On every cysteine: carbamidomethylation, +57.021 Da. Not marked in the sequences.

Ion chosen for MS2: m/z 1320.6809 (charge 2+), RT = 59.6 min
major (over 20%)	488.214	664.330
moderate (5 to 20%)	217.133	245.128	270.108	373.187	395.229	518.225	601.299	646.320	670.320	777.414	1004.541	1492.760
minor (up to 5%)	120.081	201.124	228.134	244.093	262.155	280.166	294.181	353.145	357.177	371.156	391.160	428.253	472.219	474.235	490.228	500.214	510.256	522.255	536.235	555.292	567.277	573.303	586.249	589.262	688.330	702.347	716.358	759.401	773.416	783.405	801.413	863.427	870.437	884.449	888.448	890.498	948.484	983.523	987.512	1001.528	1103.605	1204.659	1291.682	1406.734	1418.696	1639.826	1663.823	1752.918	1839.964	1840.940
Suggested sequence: VTPFQDLSLFSNSTVNIIPGDTFK
Reliability: 99%
Calculated monoisotopic mass: 2639.3483 Da; Mass error: -0.4 ppm; Bonds covered: 18 of 23; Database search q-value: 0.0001; Observed mass: 2639.347 Da; Residues the ladder does not order: V1-T2, P3-Q5, S11-N12, F23-K24
Fragment annotation:
120.081  F immonium
201.124  b2+
217.133  internal-PF-CO
228.134  internal-NI
244.093  internal-QD
245.128  internal-PF
270.108  internal-PGD
280.166  b3-H2O+
294.181  y2+
357.177  internal-QDL
371.156  internal-PGDT
373.187  internal-PFQ
391.160  internal-FQD
395.229  y3+
428.253  internal-TVNI
474.235  internal-TPFQ
488.214  internal-PFQD
510.256  y4+
518.225  internal-PGDTF
555.292  b5-H2O+
567.277  y5+
573.303  b5+
601.299  internal-PFQDL
646.320  y6-H2O+
664.330  y6+
670.320  b6-H2O+
688.330  b6+
759.401  y7-H2O+
773.416  a7+
777.414  y7+
783.405  b7-H2O+
801.413  b7+
870.437  b8-H2O+
888.448  b8+
890.498  y8+
983.523  b9-H2O+
987.512  y9-NH3+
1001.528  b9+
1004.541  y9+
1103.605  y10+
1204.659  y11+
1291.682  y12+
1418.696  b13-H2O+
1492.760  y14+
1639.826  y15+
1752.918  y16+

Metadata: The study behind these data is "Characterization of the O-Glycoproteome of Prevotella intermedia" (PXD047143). Source organism: Prevotella intermedia ATCC 25611 = DSM 20706. Conditions of this sample: strain: ATCC 25611. Digested with trypsin. Spectra from Orbitrap Fusion Lumos.